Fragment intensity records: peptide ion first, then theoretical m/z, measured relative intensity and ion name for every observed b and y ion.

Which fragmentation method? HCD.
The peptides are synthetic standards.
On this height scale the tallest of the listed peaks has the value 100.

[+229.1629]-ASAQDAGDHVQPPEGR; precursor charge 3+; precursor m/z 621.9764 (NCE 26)
```
1. 175.119 3 [y1]
2. 232.140 32 [y2]
3. 278.148 3 [y5 2+]
4. 388.239 2 [b2]
5. 458.236 4 [y4]
6. 459.276 2 [b3]
7. 460.241 23 [y8 2+]
8. 517.754 4 [y9 2+]
9. 541.757 86 [b9 2+]
10. 546.265 5 [y10 2+]
11. 555.289 100 [y5]
12. 581.784 61 [y11 2+]
13. 587.335 4 [b4]
14. 591.291 60 [b10 2+]
15. 655.320 95 [b11 2+]
16. 683.347 55 [y6]
17. 702.362 60 [b5]
18. 703.847 3 [b12 2+]
19. 773.399 5 [b6]
20. 782.416 25 [y7]
21. 816.894 17 [b14 2+]
22. 830.421 5 [b7]
23. 845.405 4 [b15 2+]
24. 919.474 4 [y8]
25. 945.448 33 [b8]
26. 1082.506 2 [b9]
27. 1091.523 3 [y10]
28. 1181.575 2 [b10]
29. 1309.633 4 [b11]
```

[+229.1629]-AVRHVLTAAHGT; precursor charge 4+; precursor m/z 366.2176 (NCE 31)
```
1. 120.066 3 [y1]
2. 177.087 2 [y2]
3. 231.817 7 [b4 3+]
4. 264.840 1 [b5 3+]
5. 278.692 19 [b3 2+]
6. 301.207 2 [b1]
7. 314.146 23 [y3]
8. 347.222 100 [b4 2+]
9. 385.183 10 [y4]
10. 396.756 78 [b5 2+]
11. 400.276 3 [b2]
12. 448.268 1 [b11 3+]
13. 453.298 15 [b6 2+]
14. 456.220 12 [y5]
15. 503.822 4 [b7 2+]
16. 539.340 10 [b8 2+]
17. 556.377 14 [b3]
18. 557.268 14 [y6]
19. 574.859 3 [b9 2+]
20. 693.436 2 [b4]
```

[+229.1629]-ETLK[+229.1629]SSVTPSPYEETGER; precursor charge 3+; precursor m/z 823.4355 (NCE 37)
```
1. 175.119 33 [y1]
2. 304.162 1 [y2]
3. 359.213 24 [b1]
4. 361.183 6 [y3]
5. 460.260 13 [b2]
6. 462.231 34 [y4]
7. 465.805 21 [b4 2+]
8. 490.720 12 [y8 2+]
9. 509.321 20 [b5 2+]
10. 534.236 3 [y9 2+]
11. 552.837 78 [b6 2+]
12. 573.345 9 [b3]
13. 582.762 2 [y10 2+]
14. 591.273 20 [y5]
15. 602.371 70 [b7 2+]
16. 633.286 2 [y11 2+]
17. 652.895 100 [b8 2+]
18. 701.421 3 [b9 2+]
19. 720.316 11 [y6]
20. 744.937 40 [b10 2+]
21. 793.464 2 [b11 2+]
22. 874.995 5 [b12 2+]
23. 883.379 11 [y7]
24. 939.517 10 [b13 2+]
25. 948.481 6 [y15 2+]
26. 980.432 30 [y8]
27. 1004.038 8 [b14 2+]
28. 1005.023 3 [y16 2+]
29. 1017.634 2 [b5]
30. 1054.562 2 [b15 2+]
31. 1055.547 9 [y17 2+]
32. 1067.464 11 [y9]
33. 1104.667 6 [b6]
34. 1147.594 10 [b17 2+]
35. 1164.517 62 [y10]
36. 1203.735 5 [b7]
37. 1265.564 19 [y11]
38. 1304.783 6 [b8]
39. 1364.633 4 [y12]
40. 1451.665 3 [y13]
41. 1488.867 2 [b10]
42. 1538.697 4 [y14]
```

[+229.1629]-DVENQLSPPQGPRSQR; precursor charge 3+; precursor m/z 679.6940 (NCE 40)
```
1. 175.119 56 [y1]
2. 303.178 6 [y2]
3. 322.185 3 [y5 2+]
4. 345.197 61 [b1]
5. 350.696 6 [y6 2+]
6. 390.210 13 [y3]
7. 414.725 2 [y7 2+]
8. 444.266 71 [b2]
9. 463.252 11 [y8 2+]
10. 511.778 52 [y9 2+]
11. 546.311 5 [y4]
12. 555.294 16 [y10 2+]
13. 573.308 94 [b3]
14. 611.836 6 [y11 2+]
15. 643.363 5 [y5]
16. 675.865 5 [y12 2+]
17. 687.351 81 [b4]
18. 700.385 6 [y6]
19. 732.887 12 [y13 2+]
20. 797.408 11 [y14 2+]
21. 815.410 100 [b5]
22. 824.436 3 [b13 2+]
23. 828.443 2 [y7]
24. 846.942 21 [y15 2+]
25. 867.952 3 [b14 2+]
26. 925.496 14 [y8]
27. 928.494 22 [b6]
28. 931.982 9 [b15 2+]
29. 1015.526 22 [b7]
30. 1022.549 19 [y9]
31. 1109.581 9 [y10]
32. 1222.665 2 [y11]
33. 1491.764 1 [b12]
```

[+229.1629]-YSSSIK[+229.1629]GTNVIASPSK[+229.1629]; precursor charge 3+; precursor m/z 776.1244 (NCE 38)
```
1. 280.684 4 [y3 2+]
2. 376.276 32 [y1]
3. 393.234 23 [b1]
4. 463.308 11 [y2]
5. 480.266 11 [b2]
6. 560.361 87 [y3]
7. 562.839 18 [b6 2+]
8. 567.298 9 [b3]
9. 591.350 9 [b7 2+]
10. 641.874 16 [b8 2+]
11. 647.393 56 [y4]
12. 654.330 14 [b4]
13. 698.895 100 [b9 2+]
14. 718.430 59 [y5]
15. 748.430 70 [b10 2+]
16. 767.414 11 [b5]
17. 780.480 6 [y11 2+]
18. 804.972 36 [b11 2+]
19. 831.514 30 [y6]
20. 837.022 2 [y12 2+]
21. 840.490 23 [b12 2+]
22. 880.538 3 [y13 2+]
23. 884.006 13 [b13 2+]
24. 924.054 5 [y14 2+]
25. 930.582 7 [y7]
26. 967.570 12 [y15 2+]
27. 1044.625 3 [y8]
28. 1124.672 2 [b6]
29. 1145.673 3 [y9]
30. 1202.694 4 [y10]
31. 1396.784 4 [b9]
32. 1495.852 2 [b10]
```

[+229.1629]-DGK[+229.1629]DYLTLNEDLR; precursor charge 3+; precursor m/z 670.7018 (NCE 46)
```
1. 175.119 42 [y1]
2. 288.203 100 [y2]
3. 345.197 46 [b1]
4. 403.230 4 [y3]
5. 437.755 24 [b4 2+]
6. 519.287 7 [b5 2+]
7. 575.829 5 [b6 2+]
8. 626.353 3 [b7 2+]
9. 646.315 2 [y5]
10. 759.400 1 [y6]
11. 860.447 2 [y7]
12. 1136.595 4 [y9]
```

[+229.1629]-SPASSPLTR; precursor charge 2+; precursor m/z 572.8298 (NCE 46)
```
1. 175.119 100 [y1]
2. 276.167 11 [y2]
3. 317.202 62 [b1]
4. 389.251 3 [y3]
5. 485.292 23 [b3]
6. 486.303 34 [y4]
7. 572.324 39 [b4]
8. 573.336 30 [y5]
9. 659.356 64 [b5]
10. 660.367 23 [y6]
11. 731.405 14 [y7]
12. 828.457 47 [y8]
13. 869.493 5 [b7]
```

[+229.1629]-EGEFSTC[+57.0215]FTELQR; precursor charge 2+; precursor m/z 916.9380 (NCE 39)
```
1. 175.119 94 [y1]
2. 303.178 9 [y2]
3. 359.213 59 [b1]
4. 416.262 52 [y3]
5. 545.277 100 [b3]
6. 646.352 13 [y5]
7. 692.345 43 [b4]
8. 779.377 31 [b5]
9. 793.420 11 [y6]
10. 880.425 35 [b6]
11. 953.451 20 [y7]
12. 1040.456 33 [b7]
13. 1054.499 26 [y8]
14. 1141.531 22 [y9]
15. 1187.524 20 [b8]
16. 1288.572 39 [b9]
17. 1417.614 31 [b10]
18. 1474.663 43 [y12]
19. 1658.757 11 [b12]
```

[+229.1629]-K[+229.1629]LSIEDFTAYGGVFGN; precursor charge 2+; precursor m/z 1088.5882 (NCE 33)
```
1. 133.061 8 [y1]
2. 190.082 7 [y2]
3. 337.151 18 [y3]
4. 436.219 2 [y4]
5. 493.241 2 [y5]
6. 550.262 4 [y6]
7. 587.428 8 [b1]
8. 696.911 45 [b8 2+]
9. 700.512 6 [b2]
10. 713.325 5 [y7]
11. 732.429 82 [b9 2+]
12. 784.362 1 [y8]
13. 787.544 5 [b3]
14. 813.961 35 [b10 2+]
15. 842.472 40 [b11 2+]
16. 870.982 100 [b12 2+]
17. 900.628 6 [b4]
18. 920.516 30 [b13 2+]
19. 994.051 6 [b14 2+]
20. 1022.561 2 [b15 2+]
21. 1029.671 7 [b5]
22. 1144.698 16 [b6]
23. 1291.766 8 [b7]
24. 1392.814 9 [b8]
25. 1463.851 12 [b9]
26. 1626.914 5 [b10]
27. 1683.936 2 [b11]
28. 1740.957 2 [b12]
```